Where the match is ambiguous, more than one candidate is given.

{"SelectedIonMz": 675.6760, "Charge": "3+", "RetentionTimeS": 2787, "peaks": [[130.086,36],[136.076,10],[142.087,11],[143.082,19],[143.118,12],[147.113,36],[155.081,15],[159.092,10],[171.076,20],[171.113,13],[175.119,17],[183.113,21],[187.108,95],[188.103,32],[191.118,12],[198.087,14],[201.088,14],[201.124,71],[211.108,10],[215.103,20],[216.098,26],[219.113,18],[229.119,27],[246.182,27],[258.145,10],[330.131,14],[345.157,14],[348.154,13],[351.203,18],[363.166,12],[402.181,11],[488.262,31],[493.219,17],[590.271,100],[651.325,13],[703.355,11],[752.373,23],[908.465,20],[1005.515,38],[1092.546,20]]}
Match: NTFAEVTGLSPGVTYH[+57.0215]FK (confidence 40%); or NTFAEVTGLSPGVTYHFK[+57.0215] (confidence 10%)
Peak assignments (best match): 147.113: y1 +K; 488.262: y3 +H[+57.0215]F; 651.325: y4 +Y; 752.373: y5 +T; 908.465: y7 +GV; 1005.515: y8 +P; 1092.546: y9 +S; 216.098: b2 +NT; 363.166: b3 +F; 130.086: y1-NH3; 198.087: b2-H2O; 345.157: b3-H2O; 188.103: a2; 258.145: internal VTG; 348.154: internal FAE; 136.076: immonium Y

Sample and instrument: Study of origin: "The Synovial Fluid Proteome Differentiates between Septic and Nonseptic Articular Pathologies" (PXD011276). The specimen is from Equus caballus. Sample conditions: material: synovial fluid; health: healthy; collection: post mortem, abattoir; extract: ProteoMiner low-abundance protein enrichment, on-bead tryptic digest. Protein cleavage by trypsin. Instrument | Q Exactive.